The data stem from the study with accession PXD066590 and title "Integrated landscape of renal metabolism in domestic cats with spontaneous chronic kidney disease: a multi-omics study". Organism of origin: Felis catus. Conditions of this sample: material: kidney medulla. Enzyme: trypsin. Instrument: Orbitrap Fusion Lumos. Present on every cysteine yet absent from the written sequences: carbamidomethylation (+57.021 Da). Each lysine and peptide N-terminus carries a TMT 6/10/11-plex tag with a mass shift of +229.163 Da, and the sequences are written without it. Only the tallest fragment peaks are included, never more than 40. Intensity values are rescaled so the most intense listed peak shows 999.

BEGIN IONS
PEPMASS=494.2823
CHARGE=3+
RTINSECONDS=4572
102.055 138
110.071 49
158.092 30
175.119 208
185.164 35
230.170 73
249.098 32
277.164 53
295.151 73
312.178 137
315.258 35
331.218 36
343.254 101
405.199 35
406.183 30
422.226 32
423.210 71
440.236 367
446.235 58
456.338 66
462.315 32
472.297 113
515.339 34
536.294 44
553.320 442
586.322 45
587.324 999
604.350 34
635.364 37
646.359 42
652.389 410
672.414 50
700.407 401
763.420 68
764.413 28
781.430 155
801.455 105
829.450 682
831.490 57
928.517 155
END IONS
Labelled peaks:
175.119	y1
312.178	y2
440.236	y3
553.320	y4
277.164	y4²⁺
652.389	y5
781.430	y6
343.254	b1
472.297	b2
587.324	b3
700.407	b4
829.450	b5
928.517	b6
158.092	y1-NH3
295.151	y2-NH3
422.226	y3-H2O
423.210	y3-NH3
536.294	y4-NH3
635.364	y5-NH3
763.420	y6-H2O
315.258	a1
672.414	a4
801.455	a5
102.055	immonium E
110.071	immonium H
230.170	whole tag
Putative IDs:
1. LEDLEVIQHR 0.99
Monoisotopic mass: 1479.8248 Da | Precursor error: +0.2 ppm | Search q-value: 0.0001 | From protein: Spectrin beta chain (SPTBN1, A0ABI7VQT8) | Residues: 881-890 | Precursor neutral mass: 1479.825 Da